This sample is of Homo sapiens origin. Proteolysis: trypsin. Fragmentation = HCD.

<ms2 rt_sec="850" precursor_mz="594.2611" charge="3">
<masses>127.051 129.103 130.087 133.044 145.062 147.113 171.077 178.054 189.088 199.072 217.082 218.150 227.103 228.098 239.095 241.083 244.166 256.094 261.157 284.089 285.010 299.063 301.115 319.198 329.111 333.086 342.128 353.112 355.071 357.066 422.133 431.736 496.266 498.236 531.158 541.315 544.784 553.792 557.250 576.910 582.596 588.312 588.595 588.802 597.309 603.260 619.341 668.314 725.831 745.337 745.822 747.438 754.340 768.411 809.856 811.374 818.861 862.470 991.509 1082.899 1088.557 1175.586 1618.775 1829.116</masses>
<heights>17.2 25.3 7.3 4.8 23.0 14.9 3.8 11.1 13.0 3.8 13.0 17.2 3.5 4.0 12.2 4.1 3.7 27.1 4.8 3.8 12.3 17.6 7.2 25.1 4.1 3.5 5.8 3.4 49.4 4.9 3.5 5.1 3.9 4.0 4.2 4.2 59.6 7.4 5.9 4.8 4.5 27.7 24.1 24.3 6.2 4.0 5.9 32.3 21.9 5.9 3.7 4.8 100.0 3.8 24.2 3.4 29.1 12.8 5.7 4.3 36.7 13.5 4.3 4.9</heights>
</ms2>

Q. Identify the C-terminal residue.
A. That is lysine (K).

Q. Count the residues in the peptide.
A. The peptide is 17 residues long.

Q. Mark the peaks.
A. 147.11 = y1 +K; 218.15 = y2 +A; 319.20 = y3 +T; 619.34 = y6 +NSV; 747.44 = y7 +K; 862.47 = y8 +D; 431.74 = y8^2; 991.51 = y9 +E; 1088.56 = y10 +P; 544.78 = y10^2; 1175.59 = y11 +S; 668.31 = y12^2 +C(+57.02); 725.83 = y13^2 +D; 754.34 = y14^2 +G; 818.86 = y15^2 +E; 145.06 = b2 +GS; 129.10 = y1-H2O; 130.09 = y1-NH3; 745.34 = y14-H2O^2; 745.82 = y14-NH3^2; 809.86 = y15-H2O^2; 127.05 = b2-H2O; 256.09 = b3-H2O; 189.09 = internal SE-CO; 199.07 = internal SE-H2O; 217.08 = internal SE; 227.10 = internal PE; 333.09 = internal GDC(+57.02); 342.13 = internal PED; 133.04 = imm C(cam)

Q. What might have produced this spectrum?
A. GSEGDC(+57.02)SPEDKNSVTAK 0.99

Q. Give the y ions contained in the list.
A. y1, y2, y3, y6, y7, y8, y9, y10, y11, y12, y13, y14 and y15.

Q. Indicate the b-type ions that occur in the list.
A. b2.

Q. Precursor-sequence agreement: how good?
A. Computed m/z 594.2600, giving +1.9 ppm error.

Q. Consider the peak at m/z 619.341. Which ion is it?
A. mz=619.341; ion=y6; description=the last 6 residues (NSVTAK), charge 1+